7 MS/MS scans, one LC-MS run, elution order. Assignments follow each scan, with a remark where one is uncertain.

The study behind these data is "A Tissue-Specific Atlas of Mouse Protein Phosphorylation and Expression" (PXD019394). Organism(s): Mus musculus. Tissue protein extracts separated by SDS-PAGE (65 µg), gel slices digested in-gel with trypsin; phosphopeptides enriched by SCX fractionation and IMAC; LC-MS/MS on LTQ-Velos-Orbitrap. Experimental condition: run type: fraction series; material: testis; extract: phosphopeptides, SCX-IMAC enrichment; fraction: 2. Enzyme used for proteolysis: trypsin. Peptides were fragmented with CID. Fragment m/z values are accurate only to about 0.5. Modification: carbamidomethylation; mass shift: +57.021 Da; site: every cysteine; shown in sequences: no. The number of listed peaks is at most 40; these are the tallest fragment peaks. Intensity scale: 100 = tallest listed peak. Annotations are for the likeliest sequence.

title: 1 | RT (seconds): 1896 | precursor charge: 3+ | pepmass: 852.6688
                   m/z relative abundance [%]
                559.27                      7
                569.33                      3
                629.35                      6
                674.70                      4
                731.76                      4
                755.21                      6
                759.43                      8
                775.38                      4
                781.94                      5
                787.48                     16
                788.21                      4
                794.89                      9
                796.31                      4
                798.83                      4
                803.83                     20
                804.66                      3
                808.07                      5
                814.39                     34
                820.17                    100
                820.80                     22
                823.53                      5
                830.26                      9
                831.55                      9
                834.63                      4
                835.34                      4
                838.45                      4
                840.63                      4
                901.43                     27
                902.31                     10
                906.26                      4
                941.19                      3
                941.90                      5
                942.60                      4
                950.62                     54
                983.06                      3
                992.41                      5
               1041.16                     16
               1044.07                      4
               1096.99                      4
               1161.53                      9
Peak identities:
mz,ion
629.35,y5
796.31,y6 +S[Phospho]
674.70,y11^2+
731.76,y12^2+ +N
950.62,y16^2+
1041.16,y17^2+ +T[Phospho]
1161.53,y19^2+ +LQ
901.43,y16-98^2+
559.27,b5-98
1044.07,b18-98^2+
820.17,precursor-98^3+
Possible sequences:
- SM[Oxidation]LQT[Phospho]PPDQNLS[Phospho]GSKS[Phospho]PCPQK, tentative
- SM[Oxidation]LQT[Phospho]PPDQNLSGS[Phospho]KS[Phospho]PCPQK, doubtful
- S[Phospho]M[Oxidation]LQTPPDQNLS[Phospho]GSKS[Phospho]PCPQK, doubtful
These differ only in where the modification sits.

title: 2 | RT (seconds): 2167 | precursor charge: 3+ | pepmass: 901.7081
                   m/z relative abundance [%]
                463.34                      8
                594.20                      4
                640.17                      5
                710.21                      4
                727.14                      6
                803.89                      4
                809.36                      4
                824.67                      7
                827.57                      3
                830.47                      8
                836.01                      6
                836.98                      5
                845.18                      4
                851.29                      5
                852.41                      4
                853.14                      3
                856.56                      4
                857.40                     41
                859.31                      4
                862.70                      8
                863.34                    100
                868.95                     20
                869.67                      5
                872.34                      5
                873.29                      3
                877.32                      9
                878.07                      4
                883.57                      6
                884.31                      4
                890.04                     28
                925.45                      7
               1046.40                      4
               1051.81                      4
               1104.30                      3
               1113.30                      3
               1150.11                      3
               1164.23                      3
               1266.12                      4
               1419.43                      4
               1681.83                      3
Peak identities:
mz,ion
640.17,y5
925.45,y8 +PTS
463.34,y8^2+
884.31,y16^2+
890.04,b17^2+
868.95,precursor-98^3+
Possible sequences:
- LPTS[Phospho]PSGSEDLSSVSSS[Phospho]PTSS[Phospho]PKTK, doubtful
- LPTS[Phospho]PSGSEDLSSVS[Phospho]SSPTSS[Phospho]PKTK, doubtful
- LPTS[Phospho]PSGSEDLS[Phospho]SVSSSPTSS[Phospho]PKTK, doubtful
- LPTS[Phospho]PSGSEDLSS[Phospho]VSSSPTSS[Phospho]PKTK, doubtful
These differ only in where the modification sits.

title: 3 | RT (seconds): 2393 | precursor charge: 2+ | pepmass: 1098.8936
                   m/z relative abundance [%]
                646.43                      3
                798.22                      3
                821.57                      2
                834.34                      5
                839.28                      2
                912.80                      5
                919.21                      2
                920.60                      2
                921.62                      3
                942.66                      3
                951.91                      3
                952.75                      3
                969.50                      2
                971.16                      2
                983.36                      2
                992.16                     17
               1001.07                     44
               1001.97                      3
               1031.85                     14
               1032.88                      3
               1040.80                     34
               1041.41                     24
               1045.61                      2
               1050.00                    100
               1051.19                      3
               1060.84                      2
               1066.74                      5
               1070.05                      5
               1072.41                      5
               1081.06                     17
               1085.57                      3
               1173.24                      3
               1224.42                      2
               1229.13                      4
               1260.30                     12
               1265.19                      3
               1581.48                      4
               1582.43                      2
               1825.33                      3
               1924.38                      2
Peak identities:
mz,ion
834.34,y7
1001.07,y8 +S[Phospho]
1072.41,y9 +A
1173.24,y10 +T
1260.30,y11 +S
912.80,y15^2+
969.50,y16^2+ +L
983.36,y8-18
839.28,b8-98
919.21,b8-18
1265.19,b12-98
1581.48,b15-98
1825.33,b17-98
1924.38,b18-98
1050.00,precursor-98^2+
1001.97,y8 M+1
1582.43,b15-98 M+1
Possible sequences:
- SATLS[Phospho]S[Phospho]TESTAS[Phospho]GMQDEVR, tentative
- SATLS[Phospho]ST[Phospho]ESTAS[Phospho]GMQDEVR, doubtful
- SATLS[Phospho]S[Phospho]TEST[Phospho]ASGMQDEVR, doubtful
- SATLSS[Phospho]T[Phospho]ESTAS[Phospho]GMQDEVR, doubtful
These differ only in where the modification sits.

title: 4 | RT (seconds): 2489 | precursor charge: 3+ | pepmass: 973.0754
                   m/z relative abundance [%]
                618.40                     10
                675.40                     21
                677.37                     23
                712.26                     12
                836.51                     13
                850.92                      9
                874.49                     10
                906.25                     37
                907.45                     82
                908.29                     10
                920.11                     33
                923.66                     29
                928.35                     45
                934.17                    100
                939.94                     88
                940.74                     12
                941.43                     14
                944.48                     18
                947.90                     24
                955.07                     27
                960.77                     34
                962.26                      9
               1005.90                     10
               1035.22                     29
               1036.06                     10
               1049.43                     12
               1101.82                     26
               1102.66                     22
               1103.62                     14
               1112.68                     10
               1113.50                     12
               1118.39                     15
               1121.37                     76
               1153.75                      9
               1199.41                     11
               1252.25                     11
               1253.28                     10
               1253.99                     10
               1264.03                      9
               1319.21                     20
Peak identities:
mz,ion
677.37,y6
906.25,y8 +TQ
1035.22,y9 +E
618.40,y11^2+ +SL
850.92,y15^2+
934.17,y16^2+ +S[Phospho]
1121.37,y20^2+
1264.03,y23^2+ +EGV
962.26,b10
1049.43,b11 +S
941.43,b18^2+
1005.90,b19^2+ +E
944.48,b10-18
1118.39,b12-98
1319.21,b25-18^2+
675.40,b7 or y12^2+
1199.41,y22^2+ or b12-17
939.94,precursor-98^3+
1036.06,y9 M+1
Possible sequences:
- SQSSEGVSSLSS[Phospho]S[Phospho]PSNSLETQSQSLSR with an M+1 precursor, doubtful
- SQSSEGVSSLSSS[Phospho]PSNS[Phospho]LETQSQSLSR with an M+1 precursor, doubtful
- SQSSEGVSSLSSS[Phospho]PS[Phospho]NSLETQSQSLSR with an M+1 precursor, doubtful
- SQSSEGVSSLSS[Phospho]SPSNS[Phospho]LETQSQSLSR with an M+1 precursor, doubtful
These differ only in where the modification sits.

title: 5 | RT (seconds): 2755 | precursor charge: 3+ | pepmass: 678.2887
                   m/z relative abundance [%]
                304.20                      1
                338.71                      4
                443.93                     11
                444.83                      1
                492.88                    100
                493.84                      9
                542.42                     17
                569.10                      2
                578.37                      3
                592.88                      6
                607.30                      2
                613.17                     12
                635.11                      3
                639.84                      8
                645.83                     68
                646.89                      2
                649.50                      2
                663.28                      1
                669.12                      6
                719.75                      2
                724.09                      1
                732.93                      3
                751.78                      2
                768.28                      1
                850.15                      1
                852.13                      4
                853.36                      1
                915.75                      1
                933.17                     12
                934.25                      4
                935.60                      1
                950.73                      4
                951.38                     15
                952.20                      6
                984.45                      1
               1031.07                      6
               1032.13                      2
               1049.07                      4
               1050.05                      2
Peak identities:
mz,ion
607.30,y5
984.45,y8 +PLS[Phospho]
492.88,y8^2+
542.42,y9^2+ +V
592.88,y10^2+ +T
732.93,y12^2+ +S[Phospho]L
338.71,y6-98^2+
443.93,y8-98^2+
578.37,y15-98^3+
852.13,b8-98
933.17,b8-17
951.38,b9-98
645.83,precursor-98^3+
934.25,b8-17 M+1
952.20,b9-98 M+1
Possible sequences:
- SDS[Phospho]QAS[Phospho]LTVPLS[Phospho]PHVVR, leaning
- S[Phospho]DSQAS[Phospho]LTVPLS[Phospho]PHVVR, doubtful
These differ only in where the modification sits.

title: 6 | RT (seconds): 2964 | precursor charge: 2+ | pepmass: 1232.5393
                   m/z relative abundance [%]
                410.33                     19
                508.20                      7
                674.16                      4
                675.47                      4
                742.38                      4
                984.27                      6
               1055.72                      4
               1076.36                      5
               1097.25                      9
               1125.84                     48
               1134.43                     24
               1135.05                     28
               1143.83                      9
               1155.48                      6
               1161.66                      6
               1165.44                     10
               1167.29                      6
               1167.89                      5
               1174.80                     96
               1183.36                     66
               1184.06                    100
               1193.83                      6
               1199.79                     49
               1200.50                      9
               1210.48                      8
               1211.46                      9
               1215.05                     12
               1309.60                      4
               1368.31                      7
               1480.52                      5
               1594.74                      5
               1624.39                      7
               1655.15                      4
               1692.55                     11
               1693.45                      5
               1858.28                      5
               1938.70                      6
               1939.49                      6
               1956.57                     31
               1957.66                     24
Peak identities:
mz,ion
1480.52,y13
1692.55,y15 +PD
1956.57,y17 +PS[Phospho]
1125.84,y19^2+ +LT[Phospho]
508.20,b4
984.27,b8
1097.25,b9 +I
1210.48,b10 +I
1309.60,b11 +V
1624.39,b14 +LSD
742.38,y7-98
1594.74,y15-98
410.33,b4-98
674.16,b6-98
1211.46,b11-98
1183.36,precursor-98^2+
1693.45,y15 M+1
1957.66,y17 M+1
Possible sequences:
- GRLT[Phospho]PS[Phospho]PDIIVLSDNEASS[Phospho]PR, tentative
- GRLT[Phospho]PS[Phospho]PDIIVLSDNEAS[Phospho]SPR, doubtful
These differ only in where the modification sits.

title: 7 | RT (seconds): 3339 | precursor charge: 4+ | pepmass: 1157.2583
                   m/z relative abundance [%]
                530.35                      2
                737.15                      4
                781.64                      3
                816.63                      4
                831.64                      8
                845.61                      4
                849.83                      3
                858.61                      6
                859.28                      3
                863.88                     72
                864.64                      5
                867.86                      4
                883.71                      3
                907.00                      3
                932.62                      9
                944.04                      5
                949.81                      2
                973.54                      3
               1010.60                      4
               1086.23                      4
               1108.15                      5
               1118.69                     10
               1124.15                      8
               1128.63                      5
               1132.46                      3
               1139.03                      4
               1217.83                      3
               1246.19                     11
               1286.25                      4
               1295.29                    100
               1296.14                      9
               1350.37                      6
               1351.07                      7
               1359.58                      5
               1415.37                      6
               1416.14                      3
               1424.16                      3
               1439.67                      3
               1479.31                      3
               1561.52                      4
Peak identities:
mz,ion
1246.19,y20^2+
1295.29,b19^2+
863.88,b19^3+
Possible sequences:
- LCFCKCWTCFKEVDAEQYYSELEEQLTDEFNAELNR with an M+1 precursor, doubtful